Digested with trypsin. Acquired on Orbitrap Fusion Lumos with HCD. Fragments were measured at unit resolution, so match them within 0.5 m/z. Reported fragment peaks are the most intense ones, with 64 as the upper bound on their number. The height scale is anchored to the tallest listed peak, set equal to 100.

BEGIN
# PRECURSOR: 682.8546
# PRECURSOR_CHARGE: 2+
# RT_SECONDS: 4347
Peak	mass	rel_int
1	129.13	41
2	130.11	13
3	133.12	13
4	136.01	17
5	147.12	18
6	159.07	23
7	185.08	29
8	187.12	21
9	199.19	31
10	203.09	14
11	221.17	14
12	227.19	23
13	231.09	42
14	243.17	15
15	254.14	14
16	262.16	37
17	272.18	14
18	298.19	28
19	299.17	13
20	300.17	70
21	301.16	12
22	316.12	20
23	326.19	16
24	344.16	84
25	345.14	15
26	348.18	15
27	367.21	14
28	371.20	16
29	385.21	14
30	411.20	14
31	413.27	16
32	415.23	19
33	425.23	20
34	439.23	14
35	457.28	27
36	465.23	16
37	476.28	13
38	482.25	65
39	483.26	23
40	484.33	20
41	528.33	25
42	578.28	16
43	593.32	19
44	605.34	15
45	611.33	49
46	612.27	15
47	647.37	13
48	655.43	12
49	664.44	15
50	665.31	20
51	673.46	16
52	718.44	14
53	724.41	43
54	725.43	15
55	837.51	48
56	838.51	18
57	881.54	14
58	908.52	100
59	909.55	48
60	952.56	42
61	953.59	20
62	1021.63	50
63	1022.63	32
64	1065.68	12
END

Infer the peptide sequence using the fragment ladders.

A neutral mass of 1363.695 Da follows from the precursor at m/z 682.8546 with charge 2+.

Reading the y ions from the C-terminus, with water plus a proton (19.018) as the start:
y1 147.12: +128.10 = K/Q
y2 262.16: +115.04 = D
y3 425.23: +163.07 = Y
y4 482.25: +57.02 = G
y5 611.33: +129.08 = E
y6 724.41: +113.08 = L/I
y7 837.51: +113.10 = L/I
y8 908.52: +71.01 = A
y9 1021.63: +113.11 = L/I
Difference between MH+ and the last y ion: 343.07 = a gap, not read here

b ladder as read from the N-terminus, with a proton (1.007) as the base:
b2 231.09: +230.08 = perhaps D + D, or E + T, or M + V (order unknown)
b3 344.16: +113.07 = L/I
b4 457.28: +113.12 = L/I
b5 528.33: +71.05 = A

From these steps alone: <230.08>LLALLEGYD(K/Q). Any L could be I.

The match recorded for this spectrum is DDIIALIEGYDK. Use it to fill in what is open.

230.08: DD, 230.054 by calculation
Whole peptide: calculated 1363.687 Da, measured 1363.695.

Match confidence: 0.99
Annotated peaks: y1 at 147.12, y2 at 262.16, y3 at 425.23, y4 at 482.25, y5 at 611.33, y6 at 724.41, y7 at 837.51, y8 at 908.52, y9 at 1021.63, b2 at 231.09, b3 at 344.16, b4 at 457.28, b5 at 528.33, y1-H2O at 129.13, y4-NH3 at 465.23, y5-H2O at 593.32, b3-H2O at 326.19, b4-H2O at 439.23, a2 at 203.09, a3 at 316.12, immonium Y at 136.01, y4 M+1 at 483.26, y5 M+1 at 612.27, y6 M+1 at 725.43, y7 M+1 at 838.51, y8 M+1 at 909.55, y9 M+1 at 1022.63